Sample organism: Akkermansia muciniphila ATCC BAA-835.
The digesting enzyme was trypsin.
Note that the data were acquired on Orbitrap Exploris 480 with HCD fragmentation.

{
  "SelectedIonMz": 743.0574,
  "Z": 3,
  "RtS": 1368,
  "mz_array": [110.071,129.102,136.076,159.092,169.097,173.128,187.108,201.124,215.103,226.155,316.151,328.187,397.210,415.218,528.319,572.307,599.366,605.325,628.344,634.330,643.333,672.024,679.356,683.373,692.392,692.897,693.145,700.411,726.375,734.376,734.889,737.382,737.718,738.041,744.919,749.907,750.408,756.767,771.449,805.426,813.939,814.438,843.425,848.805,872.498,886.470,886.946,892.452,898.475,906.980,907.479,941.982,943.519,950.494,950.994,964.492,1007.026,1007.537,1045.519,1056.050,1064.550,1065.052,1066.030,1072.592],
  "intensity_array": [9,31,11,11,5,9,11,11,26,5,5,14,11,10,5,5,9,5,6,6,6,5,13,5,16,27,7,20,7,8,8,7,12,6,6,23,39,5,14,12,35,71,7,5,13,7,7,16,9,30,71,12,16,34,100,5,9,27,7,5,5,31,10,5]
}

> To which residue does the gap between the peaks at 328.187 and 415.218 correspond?
Between the peaks lies a gap of 87.031, matching serine (S), for which the residue mass is 87.032.

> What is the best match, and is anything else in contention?
VDLSWQDGRVQATATAARPGK (prob. 99%)

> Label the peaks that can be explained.
129.102 -> y1-H2O, 159.092 -> imm. W, 187.108 -> a2, 215.103 -> b2, 316.151 -> internal DLS, 328.187 -> b3, 397.210 -> b4-H2O, 415.218 -> b4, 528.319 -> y5, 599.366 -> y6, 683.373 -> y7-NH3, 692.392 -> y14²⁺, 692.897 -> y14²⁺ isotope, 700.411 -> y7, 737.382 -> parent-NH3³⁺, 737.718 -> parent-NH3³⁺ isotope, 749.907 -> y15²⁺, 750.408 -> y15²⁺ isotope, 771.449 -> y8, 805.426 -> y16-NH3²⁺, 813.939 -> y16²⁺, 872.498 -> y9, 898.475 -> y17-NH3²⁺, 906.980 -> y17²⁺, 941.982 -> y18-NH3²⁺, 943.519 -> y10, 950.494 -> y18²⁺, 1007.026 -> y19²⁺, 1056.050 -> y20-NH3²⁺, 1064.550 -> y20²⁺

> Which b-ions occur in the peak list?
b2, b3 and b4.

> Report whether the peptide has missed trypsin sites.
Cleavage was missed after R9, for a total of 1.